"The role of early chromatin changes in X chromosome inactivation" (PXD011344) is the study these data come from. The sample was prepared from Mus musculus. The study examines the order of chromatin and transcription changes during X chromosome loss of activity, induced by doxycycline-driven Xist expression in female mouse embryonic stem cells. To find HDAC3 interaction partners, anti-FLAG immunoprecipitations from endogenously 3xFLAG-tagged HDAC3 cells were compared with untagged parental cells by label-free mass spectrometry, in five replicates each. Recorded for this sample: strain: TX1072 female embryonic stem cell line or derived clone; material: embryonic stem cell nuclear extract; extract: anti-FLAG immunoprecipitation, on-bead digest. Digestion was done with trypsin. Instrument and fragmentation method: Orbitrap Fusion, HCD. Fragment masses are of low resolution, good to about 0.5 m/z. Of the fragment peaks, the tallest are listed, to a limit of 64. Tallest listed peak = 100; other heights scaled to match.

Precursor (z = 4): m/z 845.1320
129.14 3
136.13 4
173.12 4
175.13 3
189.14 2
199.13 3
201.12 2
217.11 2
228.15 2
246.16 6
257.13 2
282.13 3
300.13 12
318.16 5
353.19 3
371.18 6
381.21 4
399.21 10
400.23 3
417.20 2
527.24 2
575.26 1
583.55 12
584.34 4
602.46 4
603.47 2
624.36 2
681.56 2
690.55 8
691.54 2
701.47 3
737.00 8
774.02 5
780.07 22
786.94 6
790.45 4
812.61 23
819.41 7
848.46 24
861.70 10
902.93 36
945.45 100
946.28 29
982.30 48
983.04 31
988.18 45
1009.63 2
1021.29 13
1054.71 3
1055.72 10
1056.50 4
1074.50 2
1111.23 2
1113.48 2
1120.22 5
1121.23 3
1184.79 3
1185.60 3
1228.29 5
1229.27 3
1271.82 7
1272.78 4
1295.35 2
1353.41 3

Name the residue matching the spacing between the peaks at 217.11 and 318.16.
With a residue mass of 101.05, threonine (T) matches the gap of 101.05.

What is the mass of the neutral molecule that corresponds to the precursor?
3376.499 Da. Working: subtract the proton mass 1.00728 from the m/z, then multiply by 4.

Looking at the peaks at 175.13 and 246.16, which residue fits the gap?
Observed 71.03, residue mass 71.04, matched to alanine (A).

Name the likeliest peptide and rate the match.
ESTVQGAYSSEEMKEGGIDVDTFQEREEAR (confidence 99%)

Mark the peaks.
175.13: y1
246.16: y2
583.55: y9^2+
690.55: y11^2+
861.70: y15^2+
1055.72: y18^2+
1120.22: y19^2+
1184.79: y20^2+
1228.29: y21^2+
1271.82: y22^2+
1353.41: y23^2+
945.45: y25^3+
988.18: y26^3+
1021.29: y27^3+
217.11: b2
318.16: b3
417.20: b4
602.46: b6
1295.35: b24^2+
228.15: y2-H2O
199.13: b2-H2O
300.13: b3-H2O
399.21: b4-H2O
848.46: b16-H2O^2+ or y22^3+
136.13: imm(Y)
400.23: b4-H2O iso1
603.47: b6 iso1